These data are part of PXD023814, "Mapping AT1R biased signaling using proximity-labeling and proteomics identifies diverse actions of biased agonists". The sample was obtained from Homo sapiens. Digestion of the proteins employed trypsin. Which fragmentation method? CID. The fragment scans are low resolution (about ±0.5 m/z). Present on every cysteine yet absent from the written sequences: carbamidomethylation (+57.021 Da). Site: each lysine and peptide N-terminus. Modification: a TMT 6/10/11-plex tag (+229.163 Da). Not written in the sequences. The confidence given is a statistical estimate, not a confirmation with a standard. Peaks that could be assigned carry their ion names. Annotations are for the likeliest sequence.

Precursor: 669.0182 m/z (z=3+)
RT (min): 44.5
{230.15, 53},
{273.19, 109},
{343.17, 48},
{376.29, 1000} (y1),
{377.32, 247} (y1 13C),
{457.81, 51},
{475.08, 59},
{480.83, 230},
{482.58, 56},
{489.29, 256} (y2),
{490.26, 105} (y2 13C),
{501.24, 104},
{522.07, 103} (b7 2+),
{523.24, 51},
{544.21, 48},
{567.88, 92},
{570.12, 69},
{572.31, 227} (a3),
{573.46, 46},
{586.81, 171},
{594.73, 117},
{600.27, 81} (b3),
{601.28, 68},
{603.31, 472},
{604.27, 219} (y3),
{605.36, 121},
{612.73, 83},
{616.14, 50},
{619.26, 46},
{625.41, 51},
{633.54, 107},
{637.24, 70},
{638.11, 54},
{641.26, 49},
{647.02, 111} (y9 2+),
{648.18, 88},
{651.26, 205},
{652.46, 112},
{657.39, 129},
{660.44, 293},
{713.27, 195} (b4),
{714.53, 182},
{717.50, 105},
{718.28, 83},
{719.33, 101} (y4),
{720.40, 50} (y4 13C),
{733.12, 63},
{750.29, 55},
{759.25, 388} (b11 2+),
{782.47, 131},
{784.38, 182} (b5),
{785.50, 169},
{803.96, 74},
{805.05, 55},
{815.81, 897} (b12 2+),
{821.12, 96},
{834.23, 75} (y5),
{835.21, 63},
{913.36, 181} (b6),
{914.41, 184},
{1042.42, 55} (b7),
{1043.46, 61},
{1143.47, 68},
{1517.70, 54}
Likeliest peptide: EQLLAEEEDDDLK
Probability: 0.99
Formula: C80[13C]8H143N17[15N]2O33
Calculated mass: 2004.0305 Da
Mass error: +1.1 ppm
Share of listed intensity explained: 49%
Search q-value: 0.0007
Observed mass: 2004.033 Da